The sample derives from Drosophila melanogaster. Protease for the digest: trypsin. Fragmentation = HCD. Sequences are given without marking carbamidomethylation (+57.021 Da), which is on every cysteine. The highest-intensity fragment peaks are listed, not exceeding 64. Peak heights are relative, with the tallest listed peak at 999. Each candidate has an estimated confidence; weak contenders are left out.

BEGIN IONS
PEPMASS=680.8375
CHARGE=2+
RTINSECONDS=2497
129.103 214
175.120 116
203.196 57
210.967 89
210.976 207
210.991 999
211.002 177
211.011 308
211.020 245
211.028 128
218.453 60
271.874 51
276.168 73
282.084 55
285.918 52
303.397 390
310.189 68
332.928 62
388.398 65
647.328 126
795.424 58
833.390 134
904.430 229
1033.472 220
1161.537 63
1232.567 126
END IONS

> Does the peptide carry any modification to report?
Nope.

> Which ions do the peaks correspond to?
* 175.120 = y1 +R
* 276.168 = y2 +T
* 647.328 = y5 +FSH
* 833.390 = y7 +GE
* 904.430 = y8 +A
* 1033.472 = y9 +E
* 1161.537 = y10 +Q
* 1232.567 = y11 +A
* 310.189 = b3-H2O

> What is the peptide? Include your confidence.
KAQEAGEFSHTR
Confidence: very high

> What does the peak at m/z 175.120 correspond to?
The peak at m/z 175.120 is the ion y1, which here means the last residue (R), charge 1+.